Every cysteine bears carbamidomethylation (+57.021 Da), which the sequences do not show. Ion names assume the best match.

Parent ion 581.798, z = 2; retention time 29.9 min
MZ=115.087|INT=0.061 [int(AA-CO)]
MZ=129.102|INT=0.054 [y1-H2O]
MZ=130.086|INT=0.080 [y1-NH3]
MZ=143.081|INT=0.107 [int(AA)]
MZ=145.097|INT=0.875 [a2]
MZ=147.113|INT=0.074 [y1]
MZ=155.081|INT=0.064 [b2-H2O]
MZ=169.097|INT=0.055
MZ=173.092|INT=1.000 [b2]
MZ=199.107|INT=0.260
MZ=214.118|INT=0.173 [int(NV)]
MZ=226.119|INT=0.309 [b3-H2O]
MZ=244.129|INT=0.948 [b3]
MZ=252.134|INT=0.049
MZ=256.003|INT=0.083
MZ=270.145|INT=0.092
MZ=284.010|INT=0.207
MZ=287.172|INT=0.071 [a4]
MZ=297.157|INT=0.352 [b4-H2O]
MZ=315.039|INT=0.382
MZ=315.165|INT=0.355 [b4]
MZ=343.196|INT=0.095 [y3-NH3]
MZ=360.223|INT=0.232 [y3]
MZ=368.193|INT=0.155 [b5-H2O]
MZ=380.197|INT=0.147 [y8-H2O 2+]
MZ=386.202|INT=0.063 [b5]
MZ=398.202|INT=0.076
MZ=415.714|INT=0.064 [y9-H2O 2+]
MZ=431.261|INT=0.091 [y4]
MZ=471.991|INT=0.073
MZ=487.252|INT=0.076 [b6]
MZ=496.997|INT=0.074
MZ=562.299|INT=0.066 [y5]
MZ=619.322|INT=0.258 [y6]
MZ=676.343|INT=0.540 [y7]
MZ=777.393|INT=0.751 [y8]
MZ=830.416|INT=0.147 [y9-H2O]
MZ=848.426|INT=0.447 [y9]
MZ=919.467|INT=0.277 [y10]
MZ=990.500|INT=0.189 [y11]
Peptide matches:
1. TAAAATGGMANVK (99%)
PTMs: none
Elemental formula: C47H83N15O17S
Calculated monoisotopic mass: 1161.5812 Da
Bond coverage: 10 of 12
Protein match: DNA repair protein complementing XP-A cells (XPA, P23025)
Protein positions: 51-63

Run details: Organism(s): Homo sapiens. The spectra were recorded with HCD fragmentation.